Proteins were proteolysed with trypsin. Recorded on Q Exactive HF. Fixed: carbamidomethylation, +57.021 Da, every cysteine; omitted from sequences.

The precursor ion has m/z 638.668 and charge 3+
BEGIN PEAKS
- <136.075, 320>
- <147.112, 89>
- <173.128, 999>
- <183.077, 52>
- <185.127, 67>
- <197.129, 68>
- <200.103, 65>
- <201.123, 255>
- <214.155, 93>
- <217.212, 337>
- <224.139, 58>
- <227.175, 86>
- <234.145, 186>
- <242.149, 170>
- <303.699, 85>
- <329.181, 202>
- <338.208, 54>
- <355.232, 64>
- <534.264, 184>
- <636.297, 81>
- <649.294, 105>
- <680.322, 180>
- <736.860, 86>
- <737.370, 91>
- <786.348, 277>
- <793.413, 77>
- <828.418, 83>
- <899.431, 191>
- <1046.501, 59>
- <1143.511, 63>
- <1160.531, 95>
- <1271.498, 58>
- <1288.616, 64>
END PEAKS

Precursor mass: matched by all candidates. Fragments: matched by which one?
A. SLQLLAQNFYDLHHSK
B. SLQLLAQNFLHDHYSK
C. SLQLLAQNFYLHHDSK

The answer is B, SLQLLAQNFLHDHYSK.

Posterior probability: 99%
Peak labels: 136.075 = immonium Y; 147.112 = y1; 173.128 = a2; 185.127 = int LA; 200.103 = int AQ; 201.123 = b2; 214.155 = int LQ-CO; 227.175 = int LL; 234.145 = y2; 242.149 = int LQ; 329.181 = b3; 355.232 = int LQL; 534.264 = y4; 636.297 = y10-NH3^2; 649.294 = y5; 680.322 = y11^2; 736.860 = y12^2; 786.348 = y6; 793.413 = y13^2; 899.431 = y7; 1046.501 = y8; 1143.511 = y9-NH3; 1160.531 = y9; 1288.616 = y10